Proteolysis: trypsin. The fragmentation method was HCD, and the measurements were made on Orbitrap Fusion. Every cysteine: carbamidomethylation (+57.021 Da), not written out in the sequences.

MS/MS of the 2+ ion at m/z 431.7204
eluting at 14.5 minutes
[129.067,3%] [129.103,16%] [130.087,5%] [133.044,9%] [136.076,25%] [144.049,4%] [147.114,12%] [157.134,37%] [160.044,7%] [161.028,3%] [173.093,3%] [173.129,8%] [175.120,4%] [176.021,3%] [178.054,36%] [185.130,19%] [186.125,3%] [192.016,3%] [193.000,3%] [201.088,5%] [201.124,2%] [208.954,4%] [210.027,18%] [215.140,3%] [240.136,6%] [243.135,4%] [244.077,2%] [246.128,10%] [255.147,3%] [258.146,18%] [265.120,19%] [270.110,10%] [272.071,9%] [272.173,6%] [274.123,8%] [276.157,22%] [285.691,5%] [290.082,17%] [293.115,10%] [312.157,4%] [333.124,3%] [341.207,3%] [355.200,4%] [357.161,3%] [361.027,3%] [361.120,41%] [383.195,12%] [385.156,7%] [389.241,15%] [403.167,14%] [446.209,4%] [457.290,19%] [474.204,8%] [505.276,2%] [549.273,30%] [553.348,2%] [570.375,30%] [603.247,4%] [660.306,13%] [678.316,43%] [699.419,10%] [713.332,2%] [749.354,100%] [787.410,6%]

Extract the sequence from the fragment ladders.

Precursor record: m/z 431.7204 | charge 2+ | neutral mass 861.426 Da.

y series read C-terminus first; origin at water plus a proton (19.018):
y1 147.114: +128.096 = K
y2 276.157: +129.043 = E
y3 389.241: +113.084 = L/I
y4 549.273: +160.032 = C(+57.02)
y5 678.316: +129.043 = E
y6 749.354: +71.038 = A
Delta mass, final y ion to intact peptide (MH+): 113.08 = L/I

From a start of one proton (1.007), the b ions read from the N-terminal end:
b2 185.130: +184.123 = a gap that fits A + L/I (order open)
b4 474.204: +289.074 = a gap that fits C(+57.02) + E (order open)
Interval from the last b ion to the full peptide (MH+ less H2O): 370.22 = an unresolved gap

Calculated mass 861.427 Da; matched peptide IAECIEK. These steps cannot tell L from I.

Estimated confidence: confident, 99%
Peak annotations: y1+ 147.114 | y2+ 276.157 | y3+ 389.241 | y4+ 549.273 | y5+ 678.316 | y6+ 749.354 | b2+ 185.130 | b4+ 474.204 | y1-H2O+ 129.103 | y1-NH3+ 130.087 | y2-H2O+ 258.146 | y5-H2O+ 660.306 | a2+ 157.134 | a4+ 446.209 | int. AE-CO 173.093 | int. AE 201.088 | int. IE-CO 215.140 | int. IE 243.135 | int. CI-CO 246.128 | int. EC-H2O 272.071 | int. CI 274.123 | int. EC 290.082 | int. AEC 361.120 | int. ECI-H2O 385.156 | int. ECI 403.167 | immonium C(cam) 133.044